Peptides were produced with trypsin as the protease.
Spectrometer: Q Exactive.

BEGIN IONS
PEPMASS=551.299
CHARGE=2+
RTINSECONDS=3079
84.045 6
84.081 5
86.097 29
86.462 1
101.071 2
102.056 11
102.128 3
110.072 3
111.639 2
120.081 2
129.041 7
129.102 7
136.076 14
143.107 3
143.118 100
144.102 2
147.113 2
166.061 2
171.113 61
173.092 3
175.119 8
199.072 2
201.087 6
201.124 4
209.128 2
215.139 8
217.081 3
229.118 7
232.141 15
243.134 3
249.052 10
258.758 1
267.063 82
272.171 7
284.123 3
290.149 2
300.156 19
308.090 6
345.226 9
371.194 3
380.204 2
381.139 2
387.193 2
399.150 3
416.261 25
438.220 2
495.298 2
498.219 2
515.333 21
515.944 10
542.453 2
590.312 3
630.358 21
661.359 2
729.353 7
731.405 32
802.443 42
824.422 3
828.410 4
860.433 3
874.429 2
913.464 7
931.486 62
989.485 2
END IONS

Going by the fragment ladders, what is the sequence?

The neutral mass calculated from the precursor m/z 551.299 and charge 2+ is 1100.583 Da.

y series from the C-terminal end, starting value H2O + H+ (19.018):
y1 175.119: +156.101 = R
y2 232.141: +57.022 = G
y3 345.226: +113.085 = L/I
y4 416.261: +71.035 = A
y5 515.333: +99.072 = V
y6 630.358: +115.025 = D
y7 731.405: +101.047 = T
y8 802.443: +71.038 = A
y9 931.486: +129.043 = E
The whole peptide (MH+) lies 170.10 above the last y ion, matching tentatively A + V, or G + L/I, order unknown

Starting from a proton (1.007), the b series reads from the N-terminus:
b2 171.113: +170.106 = tentatively A + V, or G + L/I, order unknown
b3 300.156: +129.043 = E
b4 371.194: +71.038 = A

Together the steps give {170.106}EATDVALGR, with each open stretch written as its mass. L is written for L/I.

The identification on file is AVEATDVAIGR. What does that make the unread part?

AV accounts for the 170.106 gap (calc. 170.106).
Its calculated mass is 1100.583 Da, and the precursor gives 1100.583.

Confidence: almost certain, 99%
Annotation: [(143.118, "a2"), (931.486, "y9"), (171.113, "b2"), (802.443, "y8"), (731.405, "y7"), (86.097, "Imm-L/I"), (416.261, "y4"), (515.333, "y5"), (630.358, "y6"), (300.156, "b3"), (232.141, "y2"), (102.056, "Imm-E"), (345.226, "y3"), (175.119, "y1"), (229.118, "internal VE"), (201.087, "internal EA"), (84.045, "Imm-E-H2O"), (201.124, "internal VE-CO"), (371.194, "b4"), (217.081, "internal TD"), (173.092, "internal AT"), (199.072, "internal TD-H2O")]